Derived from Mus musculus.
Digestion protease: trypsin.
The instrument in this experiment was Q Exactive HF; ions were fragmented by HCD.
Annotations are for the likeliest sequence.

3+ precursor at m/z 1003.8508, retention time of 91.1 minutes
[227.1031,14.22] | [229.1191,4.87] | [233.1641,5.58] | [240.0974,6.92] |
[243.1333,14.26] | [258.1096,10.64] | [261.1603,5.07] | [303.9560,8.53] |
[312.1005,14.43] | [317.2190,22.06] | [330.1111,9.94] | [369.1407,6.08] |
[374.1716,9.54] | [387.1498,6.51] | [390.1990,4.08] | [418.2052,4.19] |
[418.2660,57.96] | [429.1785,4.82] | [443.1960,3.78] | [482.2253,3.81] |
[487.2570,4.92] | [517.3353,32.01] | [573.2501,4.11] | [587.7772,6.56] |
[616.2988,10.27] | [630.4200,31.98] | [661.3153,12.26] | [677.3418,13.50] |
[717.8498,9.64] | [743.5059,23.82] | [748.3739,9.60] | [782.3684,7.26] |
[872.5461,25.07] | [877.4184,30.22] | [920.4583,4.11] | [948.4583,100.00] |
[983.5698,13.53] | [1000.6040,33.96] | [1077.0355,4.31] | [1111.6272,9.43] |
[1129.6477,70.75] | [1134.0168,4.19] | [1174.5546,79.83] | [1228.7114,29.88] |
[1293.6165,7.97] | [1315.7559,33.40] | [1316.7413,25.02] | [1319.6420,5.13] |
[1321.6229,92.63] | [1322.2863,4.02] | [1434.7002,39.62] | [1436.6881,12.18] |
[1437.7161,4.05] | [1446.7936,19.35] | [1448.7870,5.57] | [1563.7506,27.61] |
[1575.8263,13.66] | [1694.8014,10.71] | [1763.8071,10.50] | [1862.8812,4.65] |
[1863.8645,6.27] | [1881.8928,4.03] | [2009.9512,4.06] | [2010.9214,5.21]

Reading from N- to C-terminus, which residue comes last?
Lysine, i.e. K.

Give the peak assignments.
317.2190 → y3 +GIK
418.2660 → y4 +T
517.3353 → y5 +V
630.4200 → y6 +L
743.5059 → y7 +I
872.5461 → y8 +E
1000.6040 → y9 +Q
1129.6477 → y10 +E
1228.7114 → y11 +V
1315.7559 → y12 +S
1446.7936 → y13 +M
1575.8263 → y14 +E
677.3418 → b6
748.3739 → b7 +A
877.4184 → b8 +E
948.4583 → b9 +A
1174.5546 → b11 +PE
587.7772 → b11^2+
1321.6229 → b12 +F
661.3153 → b12^2+
1434.7002 → b13 +I
717.8498 → b13^2+
1563.7506 → b14 +E
782.3684 → b14^2+
1694.8014 → b15 +M
2009.9512 → b18 +SVE
1134.0168 → b20^2+ +QE
983.5698 → y9-NH3
1111.6272 → y10-H2O
1763.8071 → b16-H2O
1862.8812 → b17-H2O
1863.8645 → b17-NH3
920.4583 → a9
227.1031 → internal-PE
229.1191 → internal-VE
233.1641 → internal-FI-CO
240.0974 → internal-EQ-H2O
243.1333 → internal-IE
258.1096 → internal-EQ
261.1603 → internal-FI
369.1407 → internal-EQE-H2O
374.1716 → internal-PEF
387.1498 → internal-EQE
487.2570 → internal-PEFI
616.2988 → internal-PEFIE

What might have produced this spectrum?
[Gln->pyro-Glu]-QFAPIHAEAPEFIEMSVEQEILVTGIK 0.99

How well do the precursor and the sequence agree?
The computed m/z is 1003.8474; the error is therefore +3.3 ppm.